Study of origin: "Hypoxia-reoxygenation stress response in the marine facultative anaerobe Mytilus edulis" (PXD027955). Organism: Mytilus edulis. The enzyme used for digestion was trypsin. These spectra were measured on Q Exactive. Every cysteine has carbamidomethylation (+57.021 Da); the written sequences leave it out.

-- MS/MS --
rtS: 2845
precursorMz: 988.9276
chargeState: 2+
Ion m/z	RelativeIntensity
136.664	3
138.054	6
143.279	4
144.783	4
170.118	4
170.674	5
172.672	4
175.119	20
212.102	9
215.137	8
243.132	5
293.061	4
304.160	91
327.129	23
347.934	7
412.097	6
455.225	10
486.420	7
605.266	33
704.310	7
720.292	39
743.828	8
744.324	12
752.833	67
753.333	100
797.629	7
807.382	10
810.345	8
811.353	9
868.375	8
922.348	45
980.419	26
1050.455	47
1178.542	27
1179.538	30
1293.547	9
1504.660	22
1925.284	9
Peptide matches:
#1 EIDDPNDKKSDDWDER 0.99
Precursor error: +0.6 ppm | Matched intensity: 87% | Cleavages seen: 12 of 15 | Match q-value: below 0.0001 | From protein: CANX (MEDL_52461, A0A8S3U3S3) | Organism: Mytilus edulis | Residues the ladder does not order: E1-I2, S10-D11, W13-D14
Peaks accounted for: 753.333 y12++ isotope; 304.160 y2; 752.833 y12++; 1050.455 y8; 922.348 y7; 720.292 y5; 605.266 y4; 1179.538 y9 isotope; 1178.542 y9; 980.419 prec-NH3++; 327.129 internal DPN; 1504.660 y12; 175.119 y1; 744.324 y12-NH3++; 455.225 internal PNDK; 1293.547 y10; 212.102 internal PN; 743.828 y12-H2O++; 215.137 a2; 810.345 y13++; 704.310 y11++; 243.132 b2